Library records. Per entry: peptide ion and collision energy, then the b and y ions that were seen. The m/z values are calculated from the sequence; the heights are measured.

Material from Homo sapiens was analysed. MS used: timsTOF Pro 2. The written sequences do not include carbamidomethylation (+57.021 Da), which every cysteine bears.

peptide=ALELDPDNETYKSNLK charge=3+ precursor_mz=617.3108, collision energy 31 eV
260.20/0.04 "y2"
314.17/0.09 "b3"
427.26/0.08 "b4"
461.27/0.10 "y4"
542.28/0.05 "b5"
548.79/0.12 "y9++"
589.37/0.15 "y5"
606.30/0.14 "y10++"
654.83/1.00 "y11++"
695.33/0.07 "b12++"
712.34/0.43 "y12++"
752.43/0.08 "y6"
768.88/0.49 "y13++"
833.40/0.73 "y14++"
853.48/0.14 "y7"
889.94/0.15 "y15++"
982.52/0.05 "y8"
1096.56/0.05 "y9"
1211.59/0.10 "y10"
1308.64/0.07 "y11"
1423.67/0.01 "y12"

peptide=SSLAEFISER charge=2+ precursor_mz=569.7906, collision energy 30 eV
288.16/0.34 "b3"
304.16/0.30 "y2"
359.19/0.40 "b4"
391.19/0.16 "y3"
488.24/0.28 "b5"
504.28/0.53 "y4"
635.30/0.20 "b6"
651.35/0.56 "y5"
748.39/0.20 "b7"
780.39/1.00 "y6"
835.42/0.08 "b8"
851.43/0.90 "y7"
964.46/0.13 "b9"
964.51/0.33 "y8"
1051.54/0.13 "y9"

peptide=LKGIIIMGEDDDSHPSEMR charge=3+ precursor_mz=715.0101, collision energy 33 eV
306.16/0.20 "y2"
412.29/0.30 "b4"
422.19/0.68 "y7++"
435.20/0.25 "y3"
479.71/0.41 "y8++"
522.23/0.23 "y4"
525.38/0.28 "b5"
619.29/0.70 "y5"
638.46/0.50 "b6"
687.76/0.66 "y12++"
694.34/0.52 "b13++"
753.29/0.62 "y13++"
769.50/0.32 "b7"
809.83/0.32 "y14++"
843.38/0.52 "y7"
866.37/1.00 "y15++"
919.44/0.30 "b17++"
922.91/0.43 "y16++"
951.42/0.33 "y17++"
955.56/0.36 "b9"
958.40/0.15 "y8"
1015.47/0.76 "y18++"

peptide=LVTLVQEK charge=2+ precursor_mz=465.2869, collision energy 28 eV
213.16/0.10 "b2"
276.16/0.06 "y2"
314.21/0.09 "b3"
404.21/0.34 "y3"
427.29/0.08 "b4"
503.28/0.19 "y4"
526.36/0.03 "b5"
616.37/0.31 "y5"
717.41/1.00 "y6"
816.48/0.27 "y7"

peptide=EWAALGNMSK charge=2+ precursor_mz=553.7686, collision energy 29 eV
316.13/0.60 "b2"
365.19/0.29 "y3"
387.17/0.41 "b3"
458.20/0.27 "b4"
536.25/0.64 "y5"
649.33/1.00 "y6"
720.37/0.33 "y7"
742.35/0.49 "b7"
791.41/0.79 "y8"
873.39/0.14 "b8"
977.49/0.26 "y9"

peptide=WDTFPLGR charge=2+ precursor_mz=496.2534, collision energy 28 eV
302.11/0.12 "b2"
345.22/0.34 "y3"
403.16/0.44 "b3"
442.28/1.00 "y4"
550.23/0.27 "b4"
589.35/0.50 "y5"
690.39/0.89 "y6"
805.42/0.40 "y7"
817.39/0.36 "b7"